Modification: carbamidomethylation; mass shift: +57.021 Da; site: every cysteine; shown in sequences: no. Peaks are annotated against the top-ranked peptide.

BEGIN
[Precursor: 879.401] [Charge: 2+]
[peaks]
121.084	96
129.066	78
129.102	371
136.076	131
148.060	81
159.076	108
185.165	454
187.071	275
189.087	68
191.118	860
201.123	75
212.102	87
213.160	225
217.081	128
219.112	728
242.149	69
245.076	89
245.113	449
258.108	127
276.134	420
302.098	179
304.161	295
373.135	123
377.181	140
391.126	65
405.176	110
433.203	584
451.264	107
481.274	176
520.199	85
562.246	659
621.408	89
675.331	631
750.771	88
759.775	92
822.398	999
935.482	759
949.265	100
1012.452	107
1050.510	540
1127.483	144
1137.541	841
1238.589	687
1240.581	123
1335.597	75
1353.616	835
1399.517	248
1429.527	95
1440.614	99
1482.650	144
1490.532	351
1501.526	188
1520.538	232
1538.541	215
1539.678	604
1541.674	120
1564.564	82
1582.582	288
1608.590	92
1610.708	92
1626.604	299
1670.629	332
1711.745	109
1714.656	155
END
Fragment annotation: 148.060: y1 +E, 304.161: y2 +R, 433.203: y3 +E, 562.246: y4 +E, 675.331: y5 +L, 822.398: y6 +F, 935.482: y7 +L, 1050.510: y8 +D, 1137.541: y9 +S, 1238.589: y10 +T, 1353.616: y11 +D, 1482.650: y12 +E, 1539.678: y13 +G, 219.112: b2 +FA, 276.134: b3 +G, 405.176: b4 +E, 520.199: b5 +D, 1335.597: y11-H2O, 191.118: a2, 377.181: a4, 129.066: int(AG), 159.076: int(GE-CO), 187.071: int(GE), 189.087: int(TS), 217.081: int(DT), 245.076: int(ED), 258.108: int(AGE), 302.098: int(GED), 373.135: int(AGED)
Likeliest peptide: FAGEDTSDLFLEERE
Estimated confidence: 0.99
PTMs: none
Share of listed intensity explained: 65%
Cleavages seen: 13 of 14
Organism: Homo sapiens
Precursor neutral mass: 1756.787 Da
Order not fixed by the main ion series: F1-A2

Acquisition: The sample was prepared from Homo sapiens. The study maps phosphorylation sites on recombinant human Sgk3 kinase purified from two expression hosts, insect Sf9 cells and human HEK 293T cells, to check stimulation loop, turn motif and hydrophobic motif phosphorylation. Each purified protein was digested with GluC and analysed by LC-MS/MS. Sample details: strain: HEK 293T cells (expression host); material: purified recombinant Sgk3 protein; extract: GluC digest. Cleavage enzyme: Glu-C. Recorded on Q Exactive. The software merged each recognised isotope cluster into one peak at charge 1.